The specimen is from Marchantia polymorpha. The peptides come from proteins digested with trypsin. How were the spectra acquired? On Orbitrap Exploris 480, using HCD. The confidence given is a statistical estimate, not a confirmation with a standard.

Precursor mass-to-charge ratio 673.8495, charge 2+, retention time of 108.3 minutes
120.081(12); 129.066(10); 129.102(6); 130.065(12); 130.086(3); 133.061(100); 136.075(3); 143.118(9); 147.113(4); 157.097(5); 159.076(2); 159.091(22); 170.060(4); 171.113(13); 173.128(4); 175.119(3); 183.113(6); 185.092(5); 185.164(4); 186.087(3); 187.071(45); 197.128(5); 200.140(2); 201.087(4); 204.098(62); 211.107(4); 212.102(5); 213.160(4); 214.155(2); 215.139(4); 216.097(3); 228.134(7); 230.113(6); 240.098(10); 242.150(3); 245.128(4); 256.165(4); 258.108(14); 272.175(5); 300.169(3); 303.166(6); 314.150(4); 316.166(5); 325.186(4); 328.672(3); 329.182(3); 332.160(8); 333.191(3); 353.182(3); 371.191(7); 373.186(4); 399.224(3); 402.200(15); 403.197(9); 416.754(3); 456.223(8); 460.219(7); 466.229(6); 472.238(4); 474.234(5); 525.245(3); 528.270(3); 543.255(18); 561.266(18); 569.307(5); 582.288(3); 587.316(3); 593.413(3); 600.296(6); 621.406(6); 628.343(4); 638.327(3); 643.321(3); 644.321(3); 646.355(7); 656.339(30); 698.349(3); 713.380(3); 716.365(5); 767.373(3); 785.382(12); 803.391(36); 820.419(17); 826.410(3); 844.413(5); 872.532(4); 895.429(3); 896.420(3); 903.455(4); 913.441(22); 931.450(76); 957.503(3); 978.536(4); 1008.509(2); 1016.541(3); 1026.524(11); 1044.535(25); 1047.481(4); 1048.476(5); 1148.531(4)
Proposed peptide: SPFAGTIEQIVAN
Match probability: 99%
Mods: none; Chemical formula: C60H95N15O20; Theoretical neutral mass: 1345.6878 Da; Explained intensity: 72%; Observed mass: 1345.684 Da
Fragment ions:
  120.081 immonium F
  129.066 internal-AG
  133.061 y1
  143.118 internal-VA-CO
  157.097 a2
  159.076 internal-GT
  171.113 internal-VA
  185.092 b2
  185.164 internal-IV-CO
  186.087 y2-H2O
  187.071 y2-NH3
  197.128 internal-TI-H2O
  204.098 y2
  212.102 internal-AGT-H2O
  213.160 internal-IV
  214.155 internal-QI-CO
  215.139 internal-TI
  230.113 internal-AGT
  240.098 internal-EQ-H2O
  242.150 internal-QI
  245.128 internal-PF
  258.108 internal-EQ
  303.166 y3
  314.150 b3-H2O
  316.166 internal-PFA
  332.160 b3
  353.182 internal-IEQ-H2O
  371.191 internal-IEQ
  373.186 internal-PFAG
  399.224 y4-NH3
  403.197 b4
  460.219 b5
  472.238 internal-TIEQ
  474.234 internal-PFAGT
  543.255 b6-H2O
  561.266 b6
  587.316 internal-PFAGTI
  656.339 b7-H2O
  785.382 b8-H2O
  803.391 b8
  903.455 a9
  913.441 b9-H2O
  931.450 b9
  1016.541 a10
  1026.524 b10-H2O
  1044.535 b10